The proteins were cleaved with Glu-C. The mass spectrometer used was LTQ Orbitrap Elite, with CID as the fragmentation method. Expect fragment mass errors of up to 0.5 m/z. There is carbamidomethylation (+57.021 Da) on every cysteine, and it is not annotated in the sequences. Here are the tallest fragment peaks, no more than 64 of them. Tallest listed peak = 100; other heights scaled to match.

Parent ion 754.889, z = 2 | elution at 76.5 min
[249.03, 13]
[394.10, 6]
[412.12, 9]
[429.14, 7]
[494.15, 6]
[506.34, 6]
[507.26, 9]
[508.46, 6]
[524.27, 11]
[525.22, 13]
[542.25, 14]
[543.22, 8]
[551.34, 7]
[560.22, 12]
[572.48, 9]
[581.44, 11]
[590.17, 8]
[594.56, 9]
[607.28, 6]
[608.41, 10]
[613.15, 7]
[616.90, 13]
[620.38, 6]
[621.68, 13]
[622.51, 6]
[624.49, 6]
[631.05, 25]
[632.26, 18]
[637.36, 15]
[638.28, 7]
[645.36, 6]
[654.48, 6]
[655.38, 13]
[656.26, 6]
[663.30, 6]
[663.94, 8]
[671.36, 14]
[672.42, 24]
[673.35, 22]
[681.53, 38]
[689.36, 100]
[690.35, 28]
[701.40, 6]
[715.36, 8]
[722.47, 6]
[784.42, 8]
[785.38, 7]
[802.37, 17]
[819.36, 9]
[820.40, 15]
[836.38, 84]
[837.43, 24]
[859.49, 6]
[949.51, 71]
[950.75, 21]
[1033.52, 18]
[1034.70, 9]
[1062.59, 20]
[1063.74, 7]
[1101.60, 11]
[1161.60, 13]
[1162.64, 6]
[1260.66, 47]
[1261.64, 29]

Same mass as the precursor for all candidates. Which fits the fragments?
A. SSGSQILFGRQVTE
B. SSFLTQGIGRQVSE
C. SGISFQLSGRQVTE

Best fit: A

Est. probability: 99%
Fragment assignments: {"249.03": "y2", "429.14": "b5-18", "542.25": "b6-18", "560.22": "b6", "581.44": "b11(2+)", "645.36": "a7", "655.38": "b7-18", "671.36": "y6-18", "681.53": "b13(2+)", "689.36": "y6", "690.35": "y6 13C", "802.37": "b8-18", "819.36": "y7-17", "820.40": "b8", "836.38": "y7", "837.43": "y7 13C", "859.49": "b9-18", "949.51": "y8", "1033.52": "b10", "1034.70": "b10 13C", "1062.59": "y9", "1063.74": "y9 13C", "1161.60": "b11", "1162.64": "b11 13C", "1260.66": "b12", "1261.64": "b12 13C"}